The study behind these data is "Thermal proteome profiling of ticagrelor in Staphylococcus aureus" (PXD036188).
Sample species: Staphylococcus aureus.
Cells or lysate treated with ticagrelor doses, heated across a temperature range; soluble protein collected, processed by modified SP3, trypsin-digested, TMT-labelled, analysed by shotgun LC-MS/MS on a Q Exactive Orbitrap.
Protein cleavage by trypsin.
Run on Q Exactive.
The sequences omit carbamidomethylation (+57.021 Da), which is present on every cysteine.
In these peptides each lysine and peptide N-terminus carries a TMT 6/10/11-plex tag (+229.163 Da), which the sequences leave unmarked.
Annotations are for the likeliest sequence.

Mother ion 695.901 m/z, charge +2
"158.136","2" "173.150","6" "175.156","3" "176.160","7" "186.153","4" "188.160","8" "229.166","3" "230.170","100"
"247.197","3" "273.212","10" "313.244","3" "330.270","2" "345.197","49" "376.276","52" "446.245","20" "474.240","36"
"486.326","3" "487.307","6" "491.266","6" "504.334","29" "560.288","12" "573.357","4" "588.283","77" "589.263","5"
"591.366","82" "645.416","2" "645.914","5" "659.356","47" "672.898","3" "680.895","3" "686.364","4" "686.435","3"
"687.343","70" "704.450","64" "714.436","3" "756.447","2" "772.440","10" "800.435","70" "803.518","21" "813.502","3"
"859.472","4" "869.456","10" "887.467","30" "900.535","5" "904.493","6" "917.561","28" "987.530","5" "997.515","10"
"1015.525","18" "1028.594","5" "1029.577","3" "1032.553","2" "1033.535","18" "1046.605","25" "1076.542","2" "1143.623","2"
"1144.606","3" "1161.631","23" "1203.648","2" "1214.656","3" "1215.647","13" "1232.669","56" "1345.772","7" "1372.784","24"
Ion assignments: 376.276 y1; 504.334 y2; 591.366 y3; 704.450 y4; 803.518 y5; 917.561 y6; 1046.605 y7; 345.197 b1; 474.240 b2; 588.283 b3; 800.435 b5; 887.467 b6; 1015.525 b7; 486.326 y2-H2O; 487.307 y2-NH3; 573.357 y3-H2O; 686.435 y4-H2O; 900.535 y6-NH3; 1028.594 y7-H2O; 1029.577 y7-NH3; 869.456 b6-H2O; 997.515 b7-H2O; 446.245 a2; 560.288 a3; 772.440 a5; 859.472 a6; 987.530 a7; 230.170 intact tag
Interpretation: DENVLSQK (near certain)
Modified residues: only the fixed ones; Chemical formula: C54[13C]8H105N13[15N]2O20; Bond coverage: 7 of 7; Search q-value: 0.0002